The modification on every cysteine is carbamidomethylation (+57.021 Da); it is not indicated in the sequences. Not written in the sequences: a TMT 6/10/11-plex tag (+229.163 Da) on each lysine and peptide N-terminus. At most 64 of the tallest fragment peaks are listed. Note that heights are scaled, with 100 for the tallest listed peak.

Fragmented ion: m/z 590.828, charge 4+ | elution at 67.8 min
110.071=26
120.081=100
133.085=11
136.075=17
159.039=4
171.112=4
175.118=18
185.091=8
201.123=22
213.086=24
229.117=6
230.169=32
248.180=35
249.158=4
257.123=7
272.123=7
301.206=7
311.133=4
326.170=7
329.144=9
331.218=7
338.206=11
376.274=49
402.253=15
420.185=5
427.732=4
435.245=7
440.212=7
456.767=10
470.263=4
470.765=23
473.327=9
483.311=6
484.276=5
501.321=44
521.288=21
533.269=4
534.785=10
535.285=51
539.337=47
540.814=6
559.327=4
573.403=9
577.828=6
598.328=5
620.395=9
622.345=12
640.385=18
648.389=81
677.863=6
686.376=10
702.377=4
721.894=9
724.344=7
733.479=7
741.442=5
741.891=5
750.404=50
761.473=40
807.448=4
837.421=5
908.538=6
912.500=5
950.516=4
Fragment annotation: 120.081: imm F, 136.075: imm Y, 185.091: internal PD-CO, 201.123: internal TV, 213.086: internal PD, 229.117: internal DL, 230.169: intact tag, 301.206: b1, 326.170: internal PDL, 376.274: y1, 402.253: b2, 440.212: internal PDLN, 473.327: a3, 483.311: b3-H2O, 501.321: b3, 539.337: y2, 620.395: a4, 640.385: y3, 648.389: b4, 733.479: a5, 761.473: b5, 908.538: b6, 912.500: y6
Putative peptide: ATVFIFPDLNTGNTTYK, 0.99
Chemical formula: C104[13C]8H172N22[15N]2O31; Theoretical neutral mass: 2359.2829 Da; Backbone bonds with an ion: 10 of 16; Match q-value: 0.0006; Observed mass: 2359.283 Da; Order not shown by the fragments: P7-T11, G12-T14

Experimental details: Cleavage enzyme: trypsin.